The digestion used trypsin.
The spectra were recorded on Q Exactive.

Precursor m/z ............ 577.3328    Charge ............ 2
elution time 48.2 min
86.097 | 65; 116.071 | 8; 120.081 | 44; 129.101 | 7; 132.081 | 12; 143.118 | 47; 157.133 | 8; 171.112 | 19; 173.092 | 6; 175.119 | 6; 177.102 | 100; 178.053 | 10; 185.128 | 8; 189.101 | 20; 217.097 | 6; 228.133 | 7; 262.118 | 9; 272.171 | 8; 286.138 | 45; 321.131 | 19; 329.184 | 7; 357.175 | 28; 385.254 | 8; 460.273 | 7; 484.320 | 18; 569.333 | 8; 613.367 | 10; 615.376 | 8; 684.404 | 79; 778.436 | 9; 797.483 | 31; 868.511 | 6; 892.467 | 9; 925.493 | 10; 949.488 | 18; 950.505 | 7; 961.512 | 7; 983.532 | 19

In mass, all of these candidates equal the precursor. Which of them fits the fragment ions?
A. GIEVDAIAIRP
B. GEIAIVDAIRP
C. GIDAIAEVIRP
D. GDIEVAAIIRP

GIDAIAEVIRP, labeled C. For the b and y ions, the match counts are 4 for A, 3 for B, 11 for C and 5 for D.

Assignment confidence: 99%
Interpreted peaks:
L/I immonium	86.097
y1	116.071
a2	143.118
int(AI-CO)	157.133
b2	171.112
int(AI)	185.128
y2	272.171
b3	286.138
b4	357.175
y3	385.254
y4	484.320
y5	613.367
y6	684.404
y7	797.483
y8	868.511